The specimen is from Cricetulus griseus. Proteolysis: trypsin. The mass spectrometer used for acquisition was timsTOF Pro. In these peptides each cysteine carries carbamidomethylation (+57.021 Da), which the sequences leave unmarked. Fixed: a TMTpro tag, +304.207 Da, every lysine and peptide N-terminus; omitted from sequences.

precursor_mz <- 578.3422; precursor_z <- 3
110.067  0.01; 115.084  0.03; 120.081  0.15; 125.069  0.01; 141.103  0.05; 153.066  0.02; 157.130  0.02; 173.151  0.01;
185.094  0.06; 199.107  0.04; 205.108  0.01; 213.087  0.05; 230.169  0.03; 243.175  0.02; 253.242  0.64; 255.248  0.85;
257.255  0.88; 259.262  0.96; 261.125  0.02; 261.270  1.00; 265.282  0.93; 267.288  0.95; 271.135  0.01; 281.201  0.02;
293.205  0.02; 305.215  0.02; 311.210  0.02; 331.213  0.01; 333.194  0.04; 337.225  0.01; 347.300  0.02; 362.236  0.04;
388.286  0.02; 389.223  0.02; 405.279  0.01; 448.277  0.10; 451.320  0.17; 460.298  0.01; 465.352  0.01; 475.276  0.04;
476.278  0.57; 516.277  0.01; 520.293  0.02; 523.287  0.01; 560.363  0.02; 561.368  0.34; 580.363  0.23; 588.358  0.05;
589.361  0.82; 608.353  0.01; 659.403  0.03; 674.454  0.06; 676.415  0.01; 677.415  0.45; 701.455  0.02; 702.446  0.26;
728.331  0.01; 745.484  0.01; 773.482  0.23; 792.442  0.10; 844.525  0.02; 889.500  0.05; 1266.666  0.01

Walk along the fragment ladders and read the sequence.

The precursor ion at m/z 578.3422 carries charge 3+, so its neutral mass is 1732.005 Da.

y series, C-terminal end first, starting from the mass of water plus a proton (19.018):
y1 451.320: +432.302 = K(+304.21)
y2 580.363: +129.043 = E
y3 677.415: +97.052 = P
y4 792.442: +115.027 = D
y5 889.500: +97.058 = P
From the end of the y ladder to the whole peptide (MH+): 843.51 = an unresolved gap

b-ion ladder, read starting at the N-terminus, from a single proton (1.007):
b1 362.236: +361.229 = G with the terminal +304.21
b2 476.278: +114.042 = N
b3 589.361: +113.083 = L/I
b4 702.446: +113.085 = L/I
b5 773.482: +71.036 = A
b6 844.525: +71.043 = A

The peptide matched here is GNIIAAPDPEK; its mass is calculated as 1732.002 Da. Caveat: nothing in these steps tells L from I.

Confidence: confident, 99%
Assignments:
m/z 305.215: intact tag
m/z 362.236: b1
m/z 451.320: y1
m/z 476.278: b2
m/z 561.368: a3
m/z 580.363: y2
m/z 589.361: b3
m/z 659.403: y3-H2O
m/z 674.454: a4
m/z 677.415: y3
m/z 702.446: b4
m/z 745.484: a5
m/z 773.482: b5
m/z 792.442: y4
m/z 844.525: b6
m/z 889.500: y5